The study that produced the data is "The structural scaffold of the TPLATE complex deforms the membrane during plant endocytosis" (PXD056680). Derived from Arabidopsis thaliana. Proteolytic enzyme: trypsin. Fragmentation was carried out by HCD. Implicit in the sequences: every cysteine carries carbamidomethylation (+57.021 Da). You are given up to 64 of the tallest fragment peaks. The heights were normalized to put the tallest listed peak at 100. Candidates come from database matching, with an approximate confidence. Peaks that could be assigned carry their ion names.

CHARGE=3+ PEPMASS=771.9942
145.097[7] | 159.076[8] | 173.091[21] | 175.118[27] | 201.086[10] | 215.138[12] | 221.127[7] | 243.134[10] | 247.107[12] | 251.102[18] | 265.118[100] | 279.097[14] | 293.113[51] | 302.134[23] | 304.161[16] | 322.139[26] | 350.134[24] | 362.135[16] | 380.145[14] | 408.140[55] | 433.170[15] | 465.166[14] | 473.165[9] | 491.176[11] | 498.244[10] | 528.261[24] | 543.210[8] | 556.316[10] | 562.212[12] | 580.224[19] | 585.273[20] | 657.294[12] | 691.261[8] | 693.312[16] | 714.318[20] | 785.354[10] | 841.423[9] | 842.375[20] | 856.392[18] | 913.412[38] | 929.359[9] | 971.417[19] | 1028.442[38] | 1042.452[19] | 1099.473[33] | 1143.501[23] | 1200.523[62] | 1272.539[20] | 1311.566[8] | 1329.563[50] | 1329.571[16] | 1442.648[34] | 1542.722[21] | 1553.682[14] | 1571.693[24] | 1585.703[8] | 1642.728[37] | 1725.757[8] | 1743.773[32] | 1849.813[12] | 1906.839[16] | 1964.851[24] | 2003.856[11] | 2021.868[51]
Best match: not identified